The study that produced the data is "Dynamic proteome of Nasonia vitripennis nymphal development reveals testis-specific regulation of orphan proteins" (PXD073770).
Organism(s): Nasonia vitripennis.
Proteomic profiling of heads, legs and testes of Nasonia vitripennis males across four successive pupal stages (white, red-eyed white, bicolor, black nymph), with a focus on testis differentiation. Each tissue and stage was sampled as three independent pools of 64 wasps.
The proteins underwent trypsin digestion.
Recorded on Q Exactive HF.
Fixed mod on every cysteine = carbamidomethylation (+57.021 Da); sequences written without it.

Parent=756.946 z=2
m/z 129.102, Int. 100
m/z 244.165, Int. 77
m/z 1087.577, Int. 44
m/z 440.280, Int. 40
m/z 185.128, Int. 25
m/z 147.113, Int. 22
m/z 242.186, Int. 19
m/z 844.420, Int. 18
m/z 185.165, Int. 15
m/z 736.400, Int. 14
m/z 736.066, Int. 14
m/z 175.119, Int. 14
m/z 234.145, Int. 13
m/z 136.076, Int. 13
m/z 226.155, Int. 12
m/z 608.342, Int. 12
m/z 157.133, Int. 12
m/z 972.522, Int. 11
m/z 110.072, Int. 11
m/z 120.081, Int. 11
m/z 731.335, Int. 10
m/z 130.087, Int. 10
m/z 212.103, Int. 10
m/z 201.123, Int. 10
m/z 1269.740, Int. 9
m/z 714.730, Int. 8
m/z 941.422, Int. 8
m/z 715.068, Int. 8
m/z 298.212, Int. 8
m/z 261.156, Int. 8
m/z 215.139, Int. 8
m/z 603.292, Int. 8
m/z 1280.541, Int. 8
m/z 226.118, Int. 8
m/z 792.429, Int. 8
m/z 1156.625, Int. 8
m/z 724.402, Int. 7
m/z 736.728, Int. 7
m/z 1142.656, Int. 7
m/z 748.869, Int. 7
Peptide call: ALIKPQYVDQIPK
Reliability: secure, 99%
Elemental formula: C71H117N17O19
Intensity explained: 55%
Backbone bonds with an ion: 6 of 12
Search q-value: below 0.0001
Source protein: ATP-binding cassette sub-family E member 1 (100124231, A0A7M7H9Z0)
Protein positions: 174-186
Taxon: Nasonia vitripennis
Residues whose order the peaks leave open: A1-L2, P5-Q10
Assignments: y1-H2O = 129.10, y2 = 244.17, y9 = 1087.58, b2 = 185.13, y1 = 147.11, immonium Y = 136.08, y2-H2O = 226.16, y10++ = 608.34, a2 = 157.13, y8-H2O = 972.52, PQYVDQ internal = 731.34, y1-NH3 = 130.09, b3 = 298.21, b10 = 1156.63